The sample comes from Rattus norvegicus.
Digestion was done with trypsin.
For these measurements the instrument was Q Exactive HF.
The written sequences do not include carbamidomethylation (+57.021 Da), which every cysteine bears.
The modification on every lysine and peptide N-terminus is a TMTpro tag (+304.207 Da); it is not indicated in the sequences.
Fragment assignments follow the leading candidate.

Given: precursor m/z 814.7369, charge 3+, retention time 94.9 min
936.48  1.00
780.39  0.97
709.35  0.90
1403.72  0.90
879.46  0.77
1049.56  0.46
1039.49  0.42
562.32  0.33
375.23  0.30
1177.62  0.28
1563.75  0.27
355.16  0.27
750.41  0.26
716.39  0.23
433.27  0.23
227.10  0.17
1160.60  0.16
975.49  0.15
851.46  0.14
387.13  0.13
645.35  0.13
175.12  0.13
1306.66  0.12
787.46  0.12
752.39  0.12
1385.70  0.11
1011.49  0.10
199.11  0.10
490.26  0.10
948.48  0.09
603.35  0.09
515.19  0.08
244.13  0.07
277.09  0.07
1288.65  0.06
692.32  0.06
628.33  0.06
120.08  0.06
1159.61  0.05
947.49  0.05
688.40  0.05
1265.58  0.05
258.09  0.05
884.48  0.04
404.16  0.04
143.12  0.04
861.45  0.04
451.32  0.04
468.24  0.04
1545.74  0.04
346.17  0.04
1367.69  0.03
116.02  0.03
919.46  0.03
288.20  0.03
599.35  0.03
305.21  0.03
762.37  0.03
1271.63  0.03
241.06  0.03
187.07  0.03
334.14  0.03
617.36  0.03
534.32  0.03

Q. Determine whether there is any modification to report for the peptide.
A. Yes; oxidation on M3.

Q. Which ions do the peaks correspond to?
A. y1+ = 175.12 | y2+ = 288.20 | y3+ = 375.23 | y4+ = 490.26 | y5+ = 603.35 | y6+ = 750.41 | y8+ = 936.48 | y9+ = 1049.56 | y10+ = 1177.62 | y11+ = 1306.66 | y12+ = 1403.72 | b1+ = 433.27 | b2+ = 562.32 | b3+ = 709.35 | b4+ = 780.39 | b5+ = 879.46 | b6+ = 1039.49 | b8+ = 1265.58 | b11+ = 1563.75 | y8-NH3+ = 919.46 | y10-H2O+ = 1159.61 | y10-NH3+ = 1160.60 | y11-H2O+ = 1288.65 | y12-H2O+ = 1385.70 | b3-CH4SO+ = 645.35 | b3-NH3+ = 692.32 | b4-CH4SO+ = 716.39 | b4-H2O+ = 762.37 | b5-H2O+ = 861.45 | b6-CH4SO+ = 975.49 | b11-H2O+ = 1545.74 | a2+ = 534.32 | a4+ = 752.39 | a5+ = 851.46 | a6+ = 1011.49 | int GE = 187.07 | int PE-CO = 199.11 | int PE = 227.10 | int CP = 258.09 | int EM[+15.9949] = 277.09 | int GEF = 334.14 | int PEQ = 355.16 | int CPE = 387.13 | int PEQL = 468.24 | int CPEQ = 515.19 | imm F = 120.08 | whole tag = 305.21

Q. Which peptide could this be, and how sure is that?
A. QEM[+15.9949]AVCPEQLGEFLDSLR (secure)

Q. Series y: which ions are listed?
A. y1, y2, y3, y4, y5, y6, y8, y9, y10, y11 and y12.

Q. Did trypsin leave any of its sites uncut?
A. None.

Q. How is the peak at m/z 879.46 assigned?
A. m/z 879.46 is labelled b5+, which refers to the first 5 residues (QEMAV), charge 1+.

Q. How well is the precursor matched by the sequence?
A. Calc. m/z 814.7370, error -0.1 ppm.